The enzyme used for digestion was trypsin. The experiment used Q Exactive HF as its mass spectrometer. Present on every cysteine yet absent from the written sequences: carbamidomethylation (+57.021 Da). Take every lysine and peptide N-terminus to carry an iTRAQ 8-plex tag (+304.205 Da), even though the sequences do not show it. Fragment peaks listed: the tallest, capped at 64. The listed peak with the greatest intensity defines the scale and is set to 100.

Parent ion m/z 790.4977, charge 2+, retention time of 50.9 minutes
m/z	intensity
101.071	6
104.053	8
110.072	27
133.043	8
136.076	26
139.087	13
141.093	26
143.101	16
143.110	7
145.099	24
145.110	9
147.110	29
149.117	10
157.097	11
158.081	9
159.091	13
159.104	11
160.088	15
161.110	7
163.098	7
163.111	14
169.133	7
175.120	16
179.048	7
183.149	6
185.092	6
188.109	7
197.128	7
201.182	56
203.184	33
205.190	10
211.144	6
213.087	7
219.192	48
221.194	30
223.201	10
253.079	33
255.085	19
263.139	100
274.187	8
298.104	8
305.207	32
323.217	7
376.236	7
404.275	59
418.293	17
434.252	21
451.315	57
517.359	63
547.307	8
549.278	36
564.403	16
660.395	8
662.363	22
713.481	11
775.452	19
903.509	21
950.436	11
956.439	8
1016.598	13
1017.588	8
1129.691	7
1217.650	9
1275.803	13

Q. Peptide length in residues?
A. 8 amino acid residues.

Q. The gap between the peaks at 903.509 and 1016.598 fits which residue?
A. The separation is 113.089, consistent with leucine or isoleucine (L/I) at residue mass 113.084.

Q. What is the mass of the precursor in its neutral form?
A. Taking the proton mass 1.00728 off the m/z and then multiplying by 2 gives 1578.981 Da.

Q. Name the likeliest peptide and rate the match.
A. EDLIQILK
ID confidence: 99%
Could also be: none

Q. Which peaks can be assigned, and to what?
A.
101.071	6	immonium Q
104.053	8	none
110.072	27	none
133.043	8	none
136.076	26	none
139.087	13	none
141.093	26	none
143.101	16	none
143.110	7	none
145.099	24	none
145.110	9	none
147.110	29	none
149.117	10	none
157.097	11	none
158.081	9	none
159.091	13	none
159.104	11	none
160.088	15	none
161.110	7	none
163.098	7	none
163.111	14	none
169.133	7	none
175.120	16	none
179.048	7	none
183.149	6	none
185.092	6	none
188.109	7	none
197.128	7	none
201.182	56	none
203.184	33	none
205.190	10	none
211.144	6	none
213.087	7	none
219.192	48	none
221.194	30	none
223.201	10	none
253.079	33	none
255.085	19	none
263.139	100	none
274.187	8	none
298.104	8	none
305.207	32	none
323.217	7	none
376.236	7	none
404.275	59	none
418.293	17	none
434.252	21	b1
451.315	57	y1
517.359	63	none
547.307	8	none
549.278	36	b2
564.403	16	y2
660.395	8	none
662.363	22	b3
713.481	11	none
775.452	19	b4
903.509	21	b5
950.436	11	none
956.439	8	none
1016.598	13	b6
1017.588	8	none
1129.691	7	b7
1217.650	9	none
1275.803	13	none

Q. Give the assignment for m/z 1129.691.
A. Peak m/z 1129.691 -> b7: the first 7 residues (EDLIQIL), charge 1+.

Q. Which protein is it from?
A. Putative transcription elongation factor SPT6-like isoform X2 (C7M84_009153, A0A3R7QA02), residues 820 to 827.